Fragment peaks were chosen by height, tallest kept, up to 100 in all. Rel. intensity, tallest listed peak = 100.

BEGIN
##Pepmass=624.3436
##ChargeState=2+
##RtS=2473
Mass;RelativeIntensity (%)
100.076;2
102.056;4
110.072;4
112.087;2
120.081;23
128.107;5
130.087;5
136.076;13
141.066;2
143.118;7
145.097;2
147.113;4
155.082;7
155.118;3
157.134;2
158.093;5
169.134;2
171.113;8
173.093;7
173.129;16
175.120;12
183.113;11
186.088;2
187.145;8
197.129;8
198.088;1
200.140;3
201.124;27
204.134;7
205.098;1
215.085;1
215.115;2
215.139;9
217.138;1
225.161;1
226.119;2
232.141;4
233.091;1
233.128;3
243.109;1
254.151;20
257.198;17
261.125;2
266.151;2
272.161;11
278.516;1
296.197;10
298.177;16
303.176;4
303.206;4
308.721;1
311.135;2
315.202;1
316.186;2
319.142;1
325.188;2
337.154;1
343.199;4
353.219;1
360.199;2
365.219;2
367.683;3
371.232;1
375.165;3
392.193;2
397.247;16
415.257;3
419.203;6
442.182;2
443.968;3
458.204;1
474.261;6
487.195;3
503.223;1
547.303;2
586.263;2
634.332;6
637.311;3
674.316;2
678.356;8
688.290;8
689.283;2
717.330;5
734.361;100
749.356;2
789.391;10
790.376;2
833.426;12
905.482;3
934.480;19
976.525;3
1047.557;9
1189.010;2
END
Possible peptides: {"VTLTVPYNQGR": "secure"}
PTMs: none
Chemical formula: C55H90N16O17
Monoisotopic mass: 1246.6670 Da
Mass error: +4.5 ppm
Explained intensity: 57%
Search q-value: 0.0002
From protein: ABC transporter permease (HMPREF9195_01045, A0AA87NUZ6)
Protein positions: 170-180
Neutral mass: 1246.673 Da
Residues whose order the peaks leave open: V1-T2, Y7-N8
Fragment matches: R-NH3 immonium 112.087, Y immonium 136.076, y1-NH3 158.093, internal-VP-CO 169.134, a2 173.129, y1 175.120, b2-H2O 183.113, internal-QG 186.088, internal-TL-CO 187.145, internal-VP 197.129, b2 201.124, y2-NH3 215.115, internal-TL 215.139, y2 232.141, internal-PY-CO 233.128, internal-NQ 243.109, internal-PY 261.125, b3-H2O 296.197, internal-TVP 298.177, internal-TLT 316.186, y3 360.199, y6²⁺ 367.683, internal-PYN 375.165, b4-H2O 397.247, b4 415.257, internal-PYNQ 503.223, y5 637.311, y6-NH3 717.330, y6 734.361, y7 833.426, y8 934.480, y9 1047.557

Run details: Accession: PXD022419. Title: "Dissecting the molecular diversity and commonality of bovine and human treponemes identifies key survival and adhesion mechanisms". Conditions of this sample: material: cell pellet. The protein sample was treated with trypsin for digestion. Acquisition instrument: Q Exactive.